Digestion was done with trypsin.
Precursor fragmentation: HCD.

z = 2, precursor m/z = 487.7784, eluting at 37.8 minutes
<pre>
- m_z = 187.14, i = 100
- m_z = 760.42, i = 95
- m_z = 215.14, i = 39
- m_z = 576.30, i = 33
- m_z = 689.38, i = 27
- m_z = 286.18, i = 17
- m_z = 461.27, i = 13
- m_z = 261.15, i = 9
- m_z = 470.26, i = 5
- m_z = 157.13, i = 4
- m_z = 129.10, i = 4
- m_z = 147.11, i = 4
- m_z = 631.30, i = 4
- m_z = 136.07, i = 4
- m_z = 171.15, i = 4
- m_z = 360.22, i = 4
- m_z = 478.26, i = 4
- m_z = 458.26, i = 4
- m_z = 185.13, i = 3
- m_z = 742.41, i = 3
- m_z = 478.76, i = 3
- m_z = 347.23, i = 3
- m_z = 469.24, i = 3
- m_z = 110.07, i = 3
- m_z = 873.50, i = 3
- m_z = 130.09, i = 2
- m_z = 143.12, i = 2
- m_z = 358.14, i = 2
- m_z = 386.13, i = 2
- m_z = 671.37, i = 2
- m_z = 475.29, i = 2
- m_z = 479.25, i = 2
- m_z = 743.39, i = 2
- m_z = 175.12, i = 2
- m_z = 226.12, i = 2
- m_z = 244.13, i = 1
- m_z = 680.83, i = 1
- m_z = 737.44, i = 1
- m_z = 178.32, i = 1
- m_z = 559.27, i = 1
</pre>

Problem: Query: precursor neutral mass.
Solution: Evaluating 2 × (m/z − 1.00728) gives 973.542 Da.

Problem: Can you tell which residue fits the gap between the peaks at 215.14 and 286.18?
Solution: The gap comes to 71.04. The residue that fits is alanine (A), residue mass 71.04.

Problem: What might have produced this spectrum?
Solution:
1) TLALDTVNK - 0.99

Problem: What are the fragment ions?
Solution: 129.10: y_1-H2O, 130.09: y_1-NH3, 147.11: y_1, 157.13: LA-CO internal, 185.13: LA internal, 187.14: a_2, 215.14: b_2, 244.13: y_2-NH3, 261.15: y_2, 286.18: b_3, 360.22: y_3, 461.27: y_4, 559.27: y_5-NH3, 576.30: y_5, 671.37: y_6-H2O, 689.38: y_6, 742.41: y_7-H2O, 743.39: y_7-NH3, 760.42: y_7, 873.50: y_8

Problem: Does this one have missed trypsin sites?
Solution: It has none.

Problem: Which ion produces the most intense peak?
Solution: m/z 187.14 is a_2: the first 2 residues (TL), charge 1+, minus CO.

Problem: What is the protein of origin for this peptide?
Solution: Transketolase (AAT19DRAFT_15631, A0A2T0A7S1, Rhodotorula toruloides), residues 18 to 26; it is shared, with other genes numbering 2.

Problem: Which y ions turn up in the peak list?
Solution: y1, y2, y3, y4, y5, y6, y7 and y8.